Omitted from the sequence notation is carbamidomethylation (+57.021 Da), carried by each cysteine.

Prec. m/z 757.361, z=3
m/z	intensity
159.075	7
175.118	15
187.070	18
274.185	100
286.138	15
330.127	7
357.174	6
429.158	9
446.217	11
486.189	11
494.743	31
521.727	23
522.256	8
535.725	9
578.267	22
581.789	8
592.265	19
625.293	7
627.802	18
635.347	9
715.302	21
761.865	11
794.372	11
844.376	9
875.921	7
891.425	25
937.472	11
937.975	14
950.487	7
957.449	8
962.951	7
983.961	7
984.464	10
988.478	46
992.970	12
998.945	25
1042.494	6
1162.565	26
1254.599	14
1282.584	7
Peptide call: GEVAYIDGQVLVPPGYGQDVR + a calcium ion in place of two protons (+37.947 Da) (site open) (weak, 40%); or something else (weak, 60%)
Measured neutral mass: 2269.061 Da
Ions assigned:
  274.19 y2
  988.48 y9
  494.74 y9²⁺
  891.43 y8
  187.07 b2
  286.14 b3
  175.12 y1
  1254.60 a12
  992.97 y18²⁺
  446.22 y8²⁺
  794.37 y7
  984.46 y18-NH3²⁺
  957.45 y17²⁺
  983.96 y18-H2O²⁺
  1282.58 b12
  875.92 y16²⁺
  159.08 a2
  1042.49 y19²⁺
  357.17 b4

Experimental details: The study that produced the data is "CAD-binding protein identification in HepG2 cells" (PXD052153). Material from Homo sapiens was analysed. Sample conditions: strain: HepG2; material: cell lysate; genotype: stable expression of FLAG-tagged CAD; treatment: pull-down with bait FLAG-CAD; extract: anti-FLAG M2 affinity purification, on-bead tryptic digest. Peptides were produced with trypsin as the protease. MS instrument: Q Exactive | fragmentation: HCD.